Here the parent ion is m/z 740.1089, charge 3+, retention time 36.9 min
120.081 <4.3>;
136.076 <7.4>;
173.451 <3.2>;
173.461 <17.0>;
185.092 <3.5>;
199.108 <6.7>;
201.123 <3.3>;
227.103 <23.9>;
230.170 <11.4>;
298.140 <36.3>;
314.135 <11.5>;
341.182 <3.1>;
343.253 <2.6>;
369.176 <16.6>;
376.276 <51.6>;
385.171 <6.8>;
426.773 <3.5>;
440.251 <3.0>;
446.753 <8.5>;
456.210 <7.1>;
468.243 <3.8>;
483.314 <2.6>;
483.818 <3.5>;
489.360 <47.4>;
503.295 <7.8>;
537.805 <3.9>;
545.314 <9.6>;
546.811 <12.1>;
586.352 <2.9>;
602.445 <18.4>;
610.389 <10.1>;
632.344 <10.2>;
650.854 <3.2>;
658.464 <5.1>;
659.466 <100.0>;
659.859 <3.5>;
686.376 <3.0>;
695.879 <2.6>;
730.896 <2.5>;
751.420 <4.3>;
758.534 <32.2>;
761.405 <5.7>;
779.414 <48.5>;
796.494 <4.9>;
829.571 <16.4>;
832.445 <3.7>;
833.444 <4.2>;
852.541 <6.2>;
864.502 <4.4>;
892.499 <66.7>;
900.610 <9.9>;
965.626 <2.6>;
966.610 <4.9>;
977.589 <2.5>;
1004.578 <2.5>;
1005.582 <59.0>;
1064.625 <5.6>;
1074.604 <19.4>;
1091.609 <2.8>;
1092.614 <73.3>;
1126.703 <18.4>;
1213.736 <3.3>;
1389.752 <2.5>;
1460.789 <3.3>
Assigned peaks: y1 (376.28), y2 (489.36), y3 (602.45), y4 (659.47), y5 (758.53), y6 (829.57), y7 (900.61), y9 (1126.70), y10 (1213.74), b3 (545.31), b4 (632.34), b5 (779.41), b6 (892.50), b7 (1005.58), b8 (1092.61), b11 (1389.75), b12 (1460.79), b5-H2O (761.41), b8-H2O (1074.60), a5 (751.42), a6 (864.50), a7 (977.59), a8 (1064.63), internal SP (185.09), internal PE-CO (199.11), internal LS (201.12), internal PE (227.10), internal PEA (298.14), internal SPE (314.14), internal PEAA (369.18), internal SPEA (385.17), internal PEAAV (468.24), immonium F (120.08), cleaved tag (230.17)
Candidates, best first:
#1 [+229.1629]-SLDSFLLSPEAAVGLLK[+229.1629] [99%]
Modifications: a TMT 6/10/11-plex tag on the N-terminus and a TMT 6/10/11-plex tag on K17
Chemical formula: C97[13C]8H174N20[15N]2O29
Calculated mass: 2217.3026 Da
Bond coverage: 13 of 16
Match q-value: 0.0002
Organism: Homo sapiens
Measured neutral mass: 2217.305 Da

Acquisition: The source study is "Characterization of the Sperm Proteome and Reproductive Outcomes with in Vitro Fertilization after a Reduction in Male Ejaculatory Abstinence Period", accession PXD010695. Species of origin: Homo sapiens. Recorded for this sample: material: sperm from semen; clinical group: normal. Proteins were subjected to digestion with trypsin. The fragmentation method was HCD, and the measurements were made on Orbitrap Fusion.